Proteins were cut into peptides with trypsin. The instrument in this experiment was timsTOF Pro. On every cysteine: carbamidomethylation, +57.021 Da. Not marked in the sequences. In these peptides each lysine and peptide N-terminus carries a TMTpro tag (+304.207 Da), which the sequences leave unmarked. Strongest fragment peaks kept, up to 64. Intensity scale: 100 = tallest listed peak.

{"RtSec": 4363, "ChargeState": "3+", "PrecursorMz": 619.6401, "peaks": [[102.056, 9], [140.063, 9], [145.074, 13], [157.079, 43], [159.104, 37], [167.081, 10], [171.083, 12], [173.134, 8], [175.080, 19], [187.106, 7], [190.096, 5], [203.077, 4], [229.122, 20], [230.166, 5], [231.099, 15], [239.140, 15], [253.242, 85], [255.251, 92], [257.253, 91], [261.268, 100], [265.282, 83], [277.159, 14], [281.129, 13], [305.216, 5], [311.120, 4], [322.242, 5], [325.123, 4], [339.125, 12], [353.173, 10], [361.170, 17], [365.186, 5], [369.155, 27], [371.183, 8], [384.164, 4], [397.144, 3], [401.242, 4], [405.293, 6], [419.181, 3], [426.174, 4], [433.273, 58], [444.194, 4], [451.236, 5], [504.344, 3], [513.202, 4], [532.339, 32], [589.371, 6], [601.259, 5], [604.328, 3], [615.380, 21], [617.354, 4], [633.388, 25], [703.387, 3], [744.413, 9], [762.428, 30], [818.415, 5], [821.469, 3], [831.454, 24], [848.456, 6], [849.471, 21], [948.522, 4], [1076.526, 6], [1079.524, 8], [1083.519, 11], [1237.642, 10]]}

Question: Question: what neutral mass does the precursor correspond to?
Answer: Subtract 1.00728 from the m/z and multiply the result by 3: 1855.898 Da.

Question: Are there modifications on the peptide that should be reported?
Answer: No, there is none to report.

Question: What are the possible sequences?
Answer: QVTESVSDSGTTPSSA (prob. 0.99)

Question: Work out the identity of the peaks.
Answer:
- imm. E, 102.06
- whole tag, 305.22
- y(4), 361.17
- b(1), 433.27
- a(2), 504.34
- b(2), 532.34
- b(3)-18, 615.38
- b(3), 633.39
- b(4)-18, 744.41
- b(4), 762.43
- a(5), 821.47
- b(5)-18, 831.45
- b(5), 849.47
- b(6), 948.52